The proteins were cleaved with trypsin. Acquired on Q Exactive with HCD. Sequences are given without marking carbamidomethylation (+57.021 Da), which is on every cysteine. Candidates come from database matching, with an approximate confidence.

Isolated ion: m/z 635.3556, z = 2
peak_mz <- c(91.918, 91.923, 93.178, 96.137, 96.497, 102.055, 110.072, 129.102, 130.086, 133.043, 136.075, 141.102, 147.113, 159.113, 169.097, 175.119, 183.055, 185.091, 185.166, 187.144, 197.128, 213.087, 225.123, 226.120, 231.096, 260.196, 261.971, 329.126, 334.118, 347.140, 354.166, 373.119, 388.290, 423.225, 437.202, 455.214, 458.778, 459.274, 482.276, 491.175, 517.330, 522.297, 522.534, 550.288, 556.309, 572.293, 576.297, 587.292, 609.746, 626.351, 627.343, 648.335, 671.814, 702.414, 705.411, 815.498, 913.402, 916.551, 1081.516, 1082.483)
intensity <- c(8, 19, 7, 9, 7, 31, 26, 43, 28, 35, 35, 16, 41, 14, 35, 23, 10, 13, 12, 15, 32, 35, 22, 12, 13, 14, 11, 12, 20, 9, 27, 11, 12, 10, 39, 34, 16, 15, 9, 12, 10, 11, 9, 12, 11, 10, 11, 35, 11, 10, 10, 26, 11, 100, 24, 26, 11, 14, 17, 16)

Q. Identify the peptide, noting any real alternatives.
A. (pyro)-QLETLGQEKLK 0.99

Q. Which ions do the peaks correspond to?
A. immonium E = 102.055, y1-H2O = 129.102, y1-NH3 = 130.086, y1 = 147.113, a2 = 197.128, b2 = 225.123, y2 = 260.196, b3 = 354.166, y3 = 388.290, b4-H2O = 437.202, b4 = 455.214, y8^2 = 458.778, y4 = 517.330, b5-H2O = 550.288, precursor-H2O^2 = 626.351, y6 = 702.414, y7 = 815.498, y8 = 916.551